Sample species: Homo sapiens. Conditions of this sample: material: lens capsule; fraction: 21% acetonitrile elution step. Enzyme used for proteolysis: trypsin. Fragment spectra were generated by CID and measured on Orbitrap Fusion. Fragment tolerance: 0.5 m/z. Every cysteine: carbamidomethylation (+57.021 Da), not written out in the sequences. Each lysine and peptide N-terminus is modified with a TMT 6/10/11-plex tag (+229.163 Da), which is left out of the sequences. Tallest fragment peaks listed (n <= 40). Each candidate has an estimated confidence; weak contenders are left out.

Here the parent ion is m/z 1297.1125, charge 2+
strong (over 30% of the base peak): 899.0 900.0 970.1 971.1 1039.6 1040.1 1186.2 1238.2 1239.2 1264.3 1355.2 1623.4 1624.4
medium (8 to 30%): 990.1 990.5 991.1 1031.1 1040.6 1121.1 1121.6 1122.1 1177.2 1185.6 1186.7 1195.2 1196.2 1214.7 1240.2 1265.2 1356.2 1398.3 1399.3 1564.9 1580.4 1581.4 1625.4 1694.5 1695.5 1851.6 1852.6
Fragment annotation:
1238.2 y(11)
1398.3 y(12)
1623.4 y(14)
1694.5 y(15)
899.0 b(6)
970.1 b(7)
1195.2 b(9)
1355.2 b(10)
1580.4 b(12)
1851.6 b(15)
1039.6 b(17) 2+
1177.2 b(9)-H2O
900.0 b(6) M+1
971.1 b(7) M+1
1196.2 b(9) M+1
1239.2 y(11) M+1
1356.2 b(10) M+1
1399.3 y(12) M+1
1581.4 b(12) M+1
1624.4 y(14) M+1
1695.5 y(15) M+1
1852.6 b(15) M+1
Assignment: HSQTTDAPQCPQGTLQVYEGF, near certain
Formula: C109[13C]4H170N29[15N]O38S
Mass error: -0.5 ppm
Backbone bonds with an ion: 7 of 20
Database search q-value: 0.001
Species: Homo sapiens
Precursor neutral mass: 2592.210 Da
Cleavage: one end was not made by the enzyme
Residues the ladder does not order: H1-D6, P8-Q9, P11-Q12, G13-L15, Q16-V17, Y18-F21